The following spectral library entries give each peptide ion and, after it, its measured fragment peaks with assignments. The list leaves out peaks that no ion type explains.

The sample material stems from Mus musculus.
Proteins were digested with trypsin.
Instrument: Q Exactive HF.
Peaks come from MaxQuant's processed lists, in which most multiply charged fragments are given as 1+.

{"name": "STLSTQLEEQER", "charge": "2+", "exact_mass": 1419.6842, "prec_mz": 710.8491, "mass_to_charge": [161.092, 171.076, 173.129, 175.119, 187.144, 189.087, 201.123, 212.103, 215.140, 230.114, 258.108, 284.161, 302.171, 304.162, 317.146, 371.194, 389.203, 430.230, 432.218, 457.221, 472.241, 507.747, 561.263, 690.306, 701.847, 702.343, 803.390, 913.440, 914.424, 931.449, 1032.498, 1101.511, 1119.529, 1232.611], "h": [92, 94, 16, 92, 32, 182, 78, 14, 11, 48, 12, 364, 57, 51, 15, 66, 36, 13, 69, 18, 17, 29, 215, 390, 11, 18, 565, 47, 138, 380, 504, 107, 999, 203], "assignment": ["a2", "b2-H2O", "int. LS-CO", "y1", "int. TL-CO", "b2", "int. LS", "int. TQ-H2O", "int. TL", "int. TQ", "int. EQ", "b3-H2O", "b3", "y2", "int. STQ", "b4-H2O", "b4", "int. LSTQ", "y3", "y7-H2O^2+", "b5-H2O", "y8-H2O^2+", "y4", "y5", "precursor-H2O^2+", "precursor-NH3^2+", "y6", "y7-H2O", "y7-NH3", "y7", "y8", "y9-H2O", "y9", "y10"]}
Confidence: near certain, 99%

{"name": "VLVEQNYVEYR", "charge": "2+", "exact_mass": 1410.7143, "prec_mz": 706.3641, "mass_to_charge": [175.119, 185.165, 201.123, 213.160, 229.118, 312.228, 338.183, 342.202, 357.178, 467.225, 566.293, 729.352, 843.400, 954.435, 971.458, 1082.489, 1100.503, 1199.571], "h": [182, 705, 104, 798, 52, 91, 211, 20, 37, 262, 324, 225, 429, 39, 556, 95, 987, 999], "assignment": ["y1", "a2", "int. VE-CO", "b2", "int. VE", "b3", "y2", "int. LVE", "int. VEQ", "y3", "y4", "y5", "y6", "y7-NH3", "y7", "y8-H2O", "y8", "y9"]}
Confidence: near certain, 99%

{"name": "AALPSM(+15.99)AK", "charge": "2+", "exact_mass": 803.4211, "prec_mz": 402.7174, "mass_to_charge": [143.082, 147.113, 201.124, 218.150, 256.166, 301.187, 314.117, 331.681, 332.128, 365.186, 388.220, 452.218, 485.272, 531.260, 549.271, 598.355, 662.355], "h": [130, 48, 134, 43, 23, 15, 29, 30, 27, 19, 46, 91, 409, 30, 999, 43, 79], "assignment": ["b2", "y1", "y2-NH3", "y2", "b3", "y3-CH4SO", "int. PSM(+15.99)-H2O", "y6^2+", "int. PSM(+15.99)", "y3", "y4-CH4SO", "y4", "y5-CH4SO", "y5-H2O", "y5", "y6-CH4SO", "y6"]}
Confidence: near certain, 99%

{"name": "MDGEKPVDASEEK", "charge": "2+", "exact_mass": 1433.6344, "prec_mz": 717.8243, "mass_to_charge": [147.113, 247.075, 258.144, 276.155, 304.097, 383.192, 405.142, 433.139, 563.266, 678.292, 872.383, 874.414, 1188.577, 1303.606, 1434.642], "h": [18, 18, 25, 55, 21, 12, 10, 34, 34, 14, 48, 365, 128, 41, 999], "assignment": ["y1", "b2", "y2-H2O", "y2", "b3", "int. PVDA", "a4", "b4", "y5", "y6", "b8", "y8", "y11", "y12", "precursor"]}
Confidence: near certain, 99%

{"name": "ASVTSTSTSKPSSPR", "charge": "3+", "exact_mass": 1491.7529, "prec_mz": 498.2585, "mass_to_charge": [159.077, 159.113, 161.093, 171.077, 173.129, 175.119, 187.108, 189.087, 201.124, 216.134, 240.134, 258.145, 359.192, 543.290, 609.306, 671.384, 758.419, 859.462, 946.497, 1235.624, 1334.693, 1492.757], "h": [32, 36, 10, 23, 27, 39, 11, 43, 42, 13, 89, 13, 15, 380, 17, 20, 19, 53, 147, 864, 149, 999], "assignment": ["b2", "int. SV-CO", "int. TS-CO", "int. TS-H2O", "int. VT-CO", "y1", "int. SV", "int. TS", "int. VT", "int. SK", "b3-H2O", "b3", "b4", "y5", "y12-H2O^2+", "y6", "y7", "y8", "y9", "y12", "y13", "precursor"]}
Confidence: near certain, 99%